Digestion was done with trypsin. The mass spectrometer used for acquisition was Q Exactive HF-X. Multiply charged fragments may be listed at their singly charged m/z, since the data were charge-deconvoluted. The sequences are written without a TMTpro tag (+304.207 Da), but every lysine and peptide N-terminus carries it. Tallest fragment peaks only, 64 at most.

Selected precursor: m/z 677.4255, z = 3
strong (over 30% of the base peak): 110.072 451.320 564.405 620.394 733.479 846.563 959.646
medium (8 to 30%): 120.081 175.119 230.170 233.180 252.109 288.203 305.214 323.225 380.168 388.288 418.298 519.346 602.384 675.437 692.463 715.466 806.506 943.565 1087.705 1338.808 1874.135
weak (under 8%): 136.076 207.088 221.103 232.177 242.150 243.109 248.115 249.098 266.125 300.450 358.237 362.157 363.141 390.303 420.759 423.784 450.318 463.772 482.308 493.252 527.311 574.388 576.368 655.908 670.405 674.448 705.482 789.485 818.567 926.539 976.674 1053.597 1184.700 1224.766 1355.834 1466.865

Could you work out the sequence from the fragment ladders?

The neutral mass is 2029.255 Da for the 3+ precursor at m/z 677.4255.

y series, C-terminal end first, starting from the mass of water plus a proton (19.018):
y1 451.320: +432.302 = K(+304.21)
y2 564.405: +113.085 = L/I
y3 692.463: +128.058 = Q
y4 806.506: +114.043 = N
y5 943.565: +137.059 = H
y7 1184.700: +241.135 = a gap that may be L/I + Q (this step gives no order)
Interval from the last y ion to the full peptide (MH+): 845.56 = an unresolved gap

b-ion series, N-terminus onward, starting at 1.007 (a proton):
b1 418.298: +417.291 = L/I with the terminal +304.21
b2 519.346: +101.048 = T
b3 620.394: +101.048 = T
b4 733.479: +113.085 = L/I
b5 846.563: +113.084 = L/I
b6 959.646: +113.083 = L/I
b7 1087.705: +128.059 = Q
b8 1224.766: +137.061 = H
b9 1338.808: +114.042 = N
b10 1466.865: +128.057 = Q
MH+ - H2O - last b ion: 545.39 = a gap that may be K(+304.21) + L/I (this step gives no order)

For the matched peptide, LTTLLLQHNQIK, the calculated mass is 2029.254 Da. The masses do not tell L from I, so that choice is not read from the ladders.

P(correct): 0.99
Fragment matches: y1 = 451.320, Imm-H = 110.072, b5 = 846.563, b4 = 733.479, b3 = 620.394, y2 = 564.405, b6 = 959.646, y4 = 806.506, y5 = 943.565, whole tag = 305.214, b7 = 1087.705, b1 = 418.298, internal-HN = 252.109, b9 = 1338.808, y3 = 692.463, b2 = 519.346, b4-H2O = 715.466, b3-H2O = 602.384, y3-NH3 = 675.437, internal-QHN = 380.168, b8 = 1224.766, internal-NQ = 243.109, a1 = 390.303, y4-NH3 = 789.485, b10 = 1466.865, a5 = 818.567, a4 = 705.482, y7 = 1184.700, y5-NH3²⁺ = 463.772, internal-LQHN = 493.252, y5-NH3 = 926.539, internal-QH = 266.125, internal-LQ = 242.150, y3-H2O = 674.448